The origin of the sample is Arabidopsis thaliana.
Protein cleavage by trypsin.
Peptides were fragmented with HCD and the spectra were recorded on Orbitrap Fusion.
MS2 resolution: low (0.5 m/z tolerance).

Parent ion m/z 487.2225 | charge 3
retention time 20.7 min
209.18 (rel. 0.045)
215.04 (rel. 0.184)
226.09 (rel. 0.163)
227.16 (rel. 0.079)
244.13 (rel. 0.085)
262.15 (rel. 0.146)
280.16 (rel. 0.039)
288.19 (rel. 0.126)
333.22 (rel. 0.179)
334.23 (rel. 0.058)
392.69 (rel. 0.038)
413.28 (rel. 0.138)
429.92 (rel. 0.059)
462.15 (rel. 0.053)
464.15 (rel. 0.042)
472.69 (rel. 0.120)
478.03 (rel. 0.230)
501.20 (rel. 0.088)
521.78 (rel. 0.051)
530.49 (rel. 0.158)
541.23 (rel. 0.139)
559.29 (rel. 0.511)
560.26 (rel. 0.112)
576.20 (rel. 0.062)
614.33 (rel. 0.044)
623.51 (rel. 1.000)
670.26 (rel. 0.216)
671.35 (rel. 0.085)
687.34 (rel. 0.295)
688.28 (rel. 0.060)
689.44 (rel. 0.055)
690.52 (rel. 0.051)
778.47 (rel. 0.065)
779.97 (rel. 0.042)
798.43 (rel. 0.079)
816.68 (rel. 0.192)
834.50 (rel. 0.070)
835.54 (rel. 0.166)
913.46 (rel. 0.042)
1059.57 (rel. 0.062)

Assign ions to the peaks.
215.04 = b2 | 244.13 = a3 or y2-H2O | 262.15 = y2 | 280.16 = y5^2 | 333.22 = y3 | 462.15 = y4 | 472.69 = y8^2 | 530.49 = y9^2 | 541.23 = y5-H2O | 559.29 = y5 | 560.26 = y5 iso1 | 614.33 = y11-H2O^2 | 623.51 = y11^2 | 687.34 = y6 | 688.28 = y6 iso1 | 798.43 = y7-H2O | 1059.57 = y9

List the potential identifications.
DVGEDKEQPEADK
Assignment confidence: 0.99
Runners-up: none in contention

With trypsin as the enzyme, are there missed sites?
Missed cleavages: 1; C-terminal to K6.

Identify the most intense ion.
The signal at m/z 623.51 is annotated y11^2: the last 11 residues (GEDKEQPEADK), charge 2+.

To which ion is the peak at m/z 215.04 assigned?
The ion b2 accounts for m/z 215.04: the first 2 residues (DV), charge 1+.

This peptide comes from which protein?
DEK domain-containing chromatin-associated protein 4 (DEK4, F4K4Y5), residues 84 to 96 (shared; other genes: 4).